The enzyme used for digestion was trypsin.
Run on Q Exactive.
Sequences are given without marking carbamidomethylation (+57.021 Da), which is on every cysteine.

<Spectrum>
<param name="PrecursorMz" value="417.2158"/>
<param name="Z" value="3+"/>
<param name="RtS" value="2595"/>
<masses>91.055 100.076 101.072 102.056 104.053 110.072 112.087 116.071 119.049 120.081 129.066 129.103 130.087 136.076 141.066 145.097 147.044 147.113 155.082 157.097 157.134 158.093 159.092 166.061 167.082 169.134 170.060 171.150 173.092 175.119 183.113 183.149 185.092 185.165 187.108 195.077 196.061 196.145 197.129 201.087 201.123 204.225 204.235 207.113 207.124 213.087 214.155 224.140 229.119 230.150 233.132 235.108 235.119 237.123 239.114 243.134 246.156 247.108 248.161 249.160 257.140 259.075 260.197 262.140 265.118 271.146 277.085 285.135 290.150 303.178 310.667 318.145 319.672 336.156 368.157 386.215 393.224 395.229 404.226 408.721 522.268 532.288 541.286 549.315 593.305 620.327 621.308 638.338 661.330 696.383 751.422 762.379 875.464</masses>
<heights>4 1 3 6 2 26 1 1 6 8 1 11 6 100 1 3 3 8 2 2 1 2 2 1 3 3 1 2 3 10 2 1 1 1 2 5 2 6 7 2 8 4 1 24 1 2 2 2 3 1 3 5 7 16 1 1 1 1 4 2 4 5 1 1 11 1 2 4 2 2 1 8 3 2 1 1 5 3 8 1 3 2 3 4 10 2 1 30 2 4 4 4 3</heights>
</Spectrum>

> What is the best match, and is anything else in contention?
1. YATYLPHTAGR [very strong, 99%]

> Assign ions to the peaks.
136.08: imm Y, 638.34: y6, 110.07: imm H, 207.11: a2, 237.12: int. TY-28, 265.12: int. TY, 175.12: y1, 318.15: b3-18, 404.23: y4, 235.12: int. PH, 235.11: b2, 751.42: y7, 541.29: y5, 319.67: y6^2, 145.10: int. AT-28, 173.09: int. AT, 101.07: int. AG-28, 303.18: y3, 155.08: int. AT-18, 336.16: b3, 620.33: y6-18, 158.09: y1-17, 112.09: imm R-17, 310.67: y6-18^2, 129.07: int. AG, 271.15: y5^2, 262.14: y5-18^2, 621.31: y6-17, 207.12: int. PH-28, 386.22: y4-18, 247.11: int. TY-18, 239.11: int. HT
Likely interfering peptide: VEM[Oxidation]LTEHFTK [z=3] - 147.11: y1, 229.12: b2, 248.16: y2, 395.23: y3, 532.29: y4, 661.33: y5, 762.38: y6, 875.46: y7